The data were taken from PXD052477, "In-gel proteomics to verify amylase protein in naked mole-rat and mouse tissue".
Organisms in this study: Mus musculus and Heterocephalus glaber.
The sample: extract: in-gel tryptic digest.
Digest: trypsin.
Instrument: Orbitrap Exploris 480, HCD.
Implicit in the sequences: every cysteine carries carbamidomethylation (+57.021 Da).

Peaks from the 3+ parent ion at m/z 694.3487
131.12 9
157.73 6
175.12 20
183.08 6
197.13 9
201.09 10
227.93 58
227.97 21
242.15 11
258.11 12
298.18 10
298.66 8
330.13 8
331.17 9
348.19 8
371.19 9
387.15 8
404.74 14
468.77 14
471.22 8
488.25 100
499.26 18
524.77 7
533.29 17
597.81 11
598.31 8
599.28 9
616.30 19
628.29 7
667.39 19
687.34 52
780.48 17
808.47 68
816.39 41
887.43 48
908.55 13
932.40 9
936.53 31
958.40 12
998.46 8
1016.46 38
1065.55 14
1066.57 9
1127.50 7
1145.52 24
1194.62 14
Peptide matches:
1. SSRPAPVLQEEAEAQPTDR	0.99
Error: +2.8 ppm; Intensity explained: 80%; Bond coverage: 13 of 18; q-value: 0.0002; Observed mass: 2080.024 Da; Order taken from the database: S1-R3, P4-A5, P16-D18
Peak assignments:
175.12  y1 +R
488.25  y4 +PTD
616.30  y5 +Q
687.34  y6 +A
816.39  y7 +E
887.43  y8 +A
1016.46  y9 +E
1145.52  y10 +E
331.17  b3 +SSR
499.26  b5 +PA
298.66  b6²⁺ +P
348.19  b7²⁺ +V
808.47  b8 +L
404.74  b8²⁺
936.53  b9 +Q
468.77  b9²⁺
533.29  b10²⁺ +E
1194.62  b11 +E
597.81  b11²⁺
471.22  y4-NH3
598.31  y5-H2O
599.28  y5-NH3
998.46  y9-H2O
1127.50  y10-H2O
628.29  y11-H2O²⁺
524.77  b10-NH3²⁺
780.48  a8
183.08  int(EA-H2O)
197.13  int(PV)
201.09  int(EA)
242.15  int(LQ)
258.11  int(QE)
330.13  int(EEA)
371.19  int(LQE)
387.15  int(QEE)